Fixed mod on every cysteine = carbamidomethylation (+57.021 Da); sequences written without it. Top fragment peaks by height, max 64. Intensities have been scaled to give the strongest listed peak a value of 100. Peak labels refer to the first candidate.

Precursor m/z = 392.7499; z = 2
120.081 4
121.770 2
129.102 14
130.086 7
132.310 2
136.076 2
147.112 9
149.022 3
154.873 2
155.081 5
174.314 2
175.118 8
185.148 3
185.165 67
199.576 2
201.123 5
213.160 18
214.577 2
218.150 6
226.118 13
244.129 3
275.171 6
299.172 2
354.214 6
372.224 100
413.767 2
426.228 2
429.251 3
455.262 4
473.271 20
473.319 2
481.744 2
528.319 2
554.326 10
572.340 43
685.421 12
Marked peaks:
y1-H2O+: 129.102
y1-NH3+: 130.086
y1+: 147.112
internal-PG: 155.081
a2+: 185.165
y2-NH3+: 201.123
b2+: 213.160
y2+: 218.150
internal-PGA: 226.118
y3+: 275.171
y4-H2O+: 354.214
y4+: 372.224
y5-H2O+: 455.262
y5+: 473.271
y6-H2O+: 554.326
y6+: 572.340
y7+: 685.421
Ranked matches:
* VIVTPGAK | high, 99%
Modified residues: none; Molecular formula: C36H65N9O10; Theoretical neutral mass: 783.4854 Da; Error: -0.2 ppm; Precursor neutral mass: 783.485 Da

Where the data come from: Enzyme: trypsin. MS2 spectra: HCD, acquired on Q Exactive HF.